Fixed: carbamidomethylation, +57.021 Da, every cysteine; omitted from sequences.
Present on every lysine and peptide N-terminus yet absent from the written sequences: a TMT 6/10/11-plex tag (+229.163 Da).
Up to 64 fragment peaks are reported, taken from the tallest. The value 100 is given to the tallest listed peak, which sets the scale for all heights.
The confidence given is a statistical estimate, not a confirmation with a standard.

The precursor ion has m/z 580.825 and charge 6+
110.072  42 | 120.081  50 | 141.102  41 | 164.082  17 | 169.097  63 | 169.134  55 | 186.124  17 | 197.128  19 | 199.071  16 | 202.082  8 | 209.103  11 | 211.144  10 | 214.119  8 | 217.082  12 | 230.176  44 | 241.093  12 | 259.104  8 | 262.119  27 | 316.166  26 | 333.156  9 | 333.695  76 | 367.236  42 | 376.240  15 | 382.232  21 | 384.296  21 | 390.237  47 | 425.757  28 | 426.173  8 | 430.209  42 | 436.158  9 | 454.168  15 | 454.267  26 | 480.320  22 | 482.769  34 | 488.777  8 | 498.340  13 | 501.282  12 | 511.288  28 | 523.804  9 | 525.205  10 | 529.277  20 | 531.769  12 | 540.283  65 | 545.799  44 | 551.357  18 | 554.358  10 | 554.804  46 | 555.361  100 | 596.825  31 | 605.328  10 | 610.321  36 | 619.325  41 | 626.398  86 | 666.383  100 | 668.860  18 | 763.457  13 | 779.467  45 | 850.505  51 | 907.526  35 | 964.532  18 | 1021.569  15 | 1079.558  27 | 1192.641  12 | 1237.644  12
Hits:
1. HIADLAGNPDLILPVPAFNVINGGSHAGNK, probability 90%
Modifications: only the fixed ones; Molecular formula: C151[13C]8H253N41[15N]2O44; Calculated monoisotopic mass: 3478.9091 Da; Bonds covered: 8 of 29; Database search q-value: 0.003; Taxon: Homo sapiens; Stretches of unproven order: P9-K30
Ion assignments: {"110.07": "imm. H", "120.08": "imm. F", "202.08": "int GGS", "316.17": "int PAF", "333.16": "int AFN", "333.70": "b4^2", "367.24": "b1", "390.24": "b5^2", "425.76": "b6^2", "430.21": "int PAFN", "454.27": "b7^2", "480.32": "b2", "511.29": "b8^2", "529.28": "int PAFNV", "551.36": "b3", "666.38": "b4", "779.47": "b5", "850.51": "b6", "907.53": "b7", "1021.57": "b8"}

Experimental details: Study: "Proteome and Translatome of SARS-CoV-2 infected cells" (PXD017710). Species: Homo sapiens. Recorded for this sample: run type: fraction series; material: cells; fraction: 7. The proteins underwent trypsin digestion. Instrument: Q Exactive HF, HCD.